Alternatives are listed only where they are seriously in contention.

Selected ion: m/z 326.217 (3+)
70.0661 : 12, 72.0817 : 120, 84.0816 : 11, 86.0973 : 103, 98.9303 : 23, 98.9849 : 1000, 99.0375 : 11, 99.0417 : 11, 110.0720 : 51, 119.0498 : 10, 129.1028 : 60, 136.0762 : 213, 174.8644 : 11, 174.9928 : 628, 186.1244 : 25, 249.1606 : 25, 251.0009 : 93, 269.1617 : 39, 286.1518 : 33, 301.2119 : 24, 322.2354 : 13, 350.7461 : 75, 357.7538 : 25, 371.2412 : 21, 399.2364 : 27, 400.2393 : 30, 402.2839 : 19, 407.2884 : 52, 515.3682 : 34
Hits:
  YLGKIKRV, 0.75
  YAVKIRVK, 0.20
Different peptides fit this precursor.
Precursor neutral mass: 975.629 Da
Peaks accounted for (first sequence): 136.0762 = imm. Y, 72.0817 = imm. V, 86.0973 = imm. L/I, 350.7461 = y6 2+, 407.2884 = y7 2+, 515.3682 = y4, 249.1606 = a2, 402.2839 = y3, 322.2354 = y5 2+, 84.0816 = imm. K-NH3

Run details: Sample: Homo sapiens. Conditions of this sample: strain: HAP1; material: cultured cells; extract: HLA class I immunopeptides (W6/32 immunoprecipitation). The peptides under study were measured in the absence of a protease digestion step. MS instrument: Q Exactive HF | fragmentation: HCD.